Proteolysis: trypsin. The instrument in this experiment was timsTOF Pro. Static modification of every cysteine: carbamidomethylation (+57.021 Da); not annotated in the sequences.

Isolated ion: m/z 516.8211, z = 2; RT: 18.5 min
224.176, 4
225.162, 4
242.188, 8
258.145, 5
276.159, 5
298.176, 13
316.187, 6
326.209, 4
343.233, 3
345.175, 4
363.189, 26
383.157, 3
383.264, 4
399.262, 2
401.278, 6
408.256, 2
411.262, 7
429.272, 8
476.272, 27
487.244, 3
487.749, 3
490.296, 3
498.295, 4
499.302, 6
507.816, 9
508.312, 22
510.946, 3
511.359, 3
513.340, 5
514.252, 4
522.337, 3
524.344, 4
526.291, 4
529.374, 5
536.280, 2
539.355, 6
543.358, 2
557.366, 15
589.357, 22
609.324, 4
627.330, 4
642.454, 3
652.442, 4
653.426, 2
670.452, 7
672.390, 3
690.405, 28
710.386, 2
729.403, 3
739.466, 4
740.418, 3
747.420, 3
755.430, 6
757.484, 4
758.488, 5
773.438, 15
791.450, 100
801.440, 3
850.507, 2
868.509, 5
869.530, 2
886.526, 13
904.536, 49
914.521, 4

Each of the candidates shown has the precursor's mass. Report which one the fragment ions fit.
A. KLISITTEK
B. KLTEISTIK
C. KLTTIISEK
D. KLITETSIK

Answer: C
b and y ions that find a matching peak: 6 for A, 8 for B, 13 for C and 5 for D.

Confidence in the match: near certain, 99%
What each peak is: 276.159 (y2), 363.189 (y3), 476.272 (y4), 589.357 (y5), 690.405 (y6), 791.450 (y7), 904.536 (y8), 242.188 (b2), 343.233 (b3), 557.366 (b5), 670.452 (b6), 757.484 (b7), 886.526 (b8), 258.145 (y2-H2O), 345.175 (y3-H2O), 672.390 (y6-H2O), 773.438 (y7-H2O), 224.176 (b2-H2O), 225.162 (b2-NH3), 326.209 (b3-NH3), 539.355 (b5-H2O), 652.442 (b6-H2O), 653.426 (b6-NH3), 739.466 (b7-H2O), 868.509 (b8-H2O), 529.374 (a5), 642.454 (a6), 507.816 (precursor-H2O(2+)), 508.312 (precursor-NH3(2+)), 298.176 (internal LTT-H2O), 316.187 (internal LTT), 429.272 (internal LTTI)